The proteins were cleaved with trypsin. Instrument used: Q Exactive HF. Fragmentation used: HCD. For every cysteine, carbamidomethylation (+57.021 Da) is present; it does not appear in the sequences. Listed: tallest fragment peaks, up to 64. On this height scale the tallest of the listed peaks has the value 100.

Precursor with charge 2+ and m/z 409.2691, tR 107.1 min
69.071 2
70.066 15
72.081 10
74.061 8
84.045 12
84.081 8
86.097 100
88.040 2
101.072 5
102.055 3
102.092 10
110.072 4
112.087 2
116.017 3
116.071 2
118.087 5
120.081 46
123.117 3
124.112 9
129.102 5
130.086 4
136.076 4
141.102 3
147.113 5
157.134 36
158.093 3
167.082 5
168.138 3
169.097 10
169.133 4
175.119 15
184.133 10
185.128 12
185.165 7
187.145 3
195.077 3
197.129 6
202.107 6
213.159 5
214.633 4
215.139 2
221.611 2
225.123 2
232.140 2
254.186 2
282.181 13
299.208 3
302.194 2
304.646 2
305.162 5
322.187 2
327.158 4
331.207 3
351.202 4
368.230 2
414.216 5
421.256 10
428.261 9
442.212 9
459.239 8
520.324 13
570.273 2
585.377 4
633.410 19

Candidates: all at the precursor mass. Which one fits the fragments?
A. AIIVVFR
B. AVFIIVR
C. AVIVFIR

Candidate A.

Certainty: 0.98
Matched peaks: y1 = 175.119, y2 = 322.187, y3 = 421.256, y4 = 520.324, y5 = 633.410, b2 = 185.128, y1-NH3 = 158.093, y2-NH3 = 305.162, a2 = 157.134, internal IV-CO = 185.165, internal IV = 213.159, imm(V) = 72.081, imm(L/I) = 86.097, imm(R-NH3) = 112.087, imm(F) = 120.081